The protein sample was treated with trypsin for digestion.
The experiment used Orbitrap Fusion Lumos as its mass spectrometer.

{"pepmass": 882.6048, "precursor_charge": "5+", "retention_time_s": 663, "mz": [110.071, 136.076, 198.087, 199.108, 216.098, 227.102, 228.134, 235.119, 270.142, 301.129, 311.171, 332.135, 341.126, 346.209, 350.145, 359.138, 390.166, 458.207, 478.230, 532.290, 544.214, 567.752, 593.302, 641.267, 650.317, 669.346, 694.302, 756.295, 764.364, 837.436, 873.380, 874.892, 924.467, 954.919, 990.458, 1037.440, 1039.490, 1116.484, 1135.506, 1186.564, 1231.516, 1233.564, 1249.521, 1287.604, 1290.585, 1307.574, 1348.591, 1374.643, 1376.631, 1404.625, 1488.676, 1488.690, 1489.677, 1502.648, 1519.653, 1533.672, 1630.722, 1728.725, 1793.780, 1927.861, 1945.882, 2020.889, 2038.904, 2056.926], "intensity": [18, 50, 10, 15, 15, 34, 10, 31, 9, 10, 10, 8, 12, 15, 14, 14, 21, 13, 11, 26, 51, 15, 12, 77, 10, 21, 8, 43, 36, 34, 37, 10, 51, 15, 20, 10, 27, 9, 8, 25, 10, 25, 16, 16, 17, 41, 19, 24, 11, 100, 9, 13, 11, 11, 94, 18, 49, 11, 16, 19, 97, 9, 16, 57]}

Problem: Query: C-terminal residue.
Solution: Lysine, written K.

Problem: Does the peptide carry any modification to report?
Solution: Yes. Reportable: carbamidomethylation on C25.

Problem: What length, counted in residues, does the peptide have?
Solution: 39 amino acid residues.

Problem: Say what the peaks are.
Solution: 110.07 H immonium, 136.08 Y immonium, 198.09 internal-NT-H2O, 199.11 internal-PT, 216.10 internal-NT, 227.10 internal-PE, 228.13 internal-LN, 235.12 internal-PH, 301.13 internal-HY, 332.14 b3-H2O, 341.13 internal-PTC(cam)-H2O, 346.21 y3, 350.15 b3, 359.14 internal-PTC(cam), 390.17 internal-PEY, 458.21 internal-PTC(cam)V, 532.29 y4, 544.21 internal-HYQD, 593.30 internal-PHSTAV, 641.27 b5, 669.35 y5, 694.30 b13-H2O++, 756.30 b6, 837.44 y7, 873.38 b16++, 924.47 y8, 954.92 b17++, 1039.49 y9, 1186.56 y10, 1231.52 b11-H2O, 1249.52 b11, 1287.60 y11, 1348.59 b12, 1374.64 y12, 1488.69 y13, 1519.65 b14, 1728.73 b16-NH3, 1927.86 y17-H2O, 1945.88 y17, 2056.93 y18-NH3

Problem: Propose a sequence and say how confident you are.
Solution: DPHYQDPHSTAVGNPEYLNTVQPTC(cam)VNSTFDSPAHWAQK
Assignment confidence: near certain

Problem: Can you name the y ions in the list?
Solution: y3, y4, y5, y7, y8, y9, y10, y11, y12, y13 and y17.

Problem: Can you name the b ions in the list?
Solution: b3, b5, b6, b11, b12, b14, b16 and b17.

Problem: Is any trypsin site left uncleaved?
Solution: No missed sites.

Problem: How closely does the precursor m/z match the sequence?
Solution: Computed m/z 882.6049, giving -0.1 ppm error.